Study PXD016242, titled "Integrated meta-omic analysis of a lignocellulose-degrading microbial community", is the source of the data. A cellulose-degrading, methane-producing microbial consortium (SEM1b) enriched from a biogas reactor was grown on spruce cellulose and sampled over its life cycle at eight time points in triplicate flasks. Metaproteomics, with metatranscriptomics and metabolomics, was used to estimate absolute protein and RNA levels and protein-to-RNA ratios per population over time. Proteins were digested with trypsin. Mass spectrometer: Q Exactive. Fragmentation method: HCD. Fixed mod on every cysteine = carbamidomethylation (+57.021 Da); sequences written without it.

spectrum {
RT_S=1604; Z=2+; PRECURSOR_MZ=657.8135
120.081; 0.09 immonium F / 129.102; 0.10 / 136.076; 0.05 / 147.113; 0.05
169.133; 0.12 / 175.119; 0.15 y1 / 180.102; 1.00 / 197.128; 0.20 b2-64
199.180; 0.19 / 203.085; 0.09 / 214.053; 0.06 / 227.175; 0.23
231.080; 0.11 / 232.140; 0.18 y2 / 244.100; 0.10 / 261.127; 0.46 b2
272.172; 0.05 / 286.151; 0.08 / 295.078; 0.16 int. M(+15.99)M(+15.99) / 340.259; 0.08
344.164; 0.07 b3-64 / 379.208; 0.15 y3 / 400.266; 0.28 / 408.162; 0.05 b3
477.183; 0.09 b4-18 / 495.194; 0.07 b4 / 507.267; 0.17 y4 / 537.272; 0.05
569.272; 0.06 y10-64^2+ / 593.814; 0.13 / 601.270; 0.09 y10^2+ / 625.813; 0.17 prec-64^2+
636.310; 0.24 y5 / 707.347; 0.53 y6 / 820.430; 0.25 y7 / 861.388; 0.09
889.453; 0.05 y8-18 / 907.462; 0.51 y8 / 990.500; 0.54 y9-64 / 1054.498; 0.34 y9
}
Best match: IM(+15.99)M(+15.99)SLAEQFGR (0.99)
PTMs: oxidation on M2 and oxidation on M3
Calculated monoisotopic mass: 1313.6108 Da
Precursor error: +1.3 ppm
Explained intensity: 62%
Bond coverage: 10 of 10
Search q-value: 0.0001
Protein match: thymidine phosphorylase (pdp, B5Y8P2)
Residues: 220-230
Neutral mass: 1313.612 Da
Order not fixed by the main ion series: none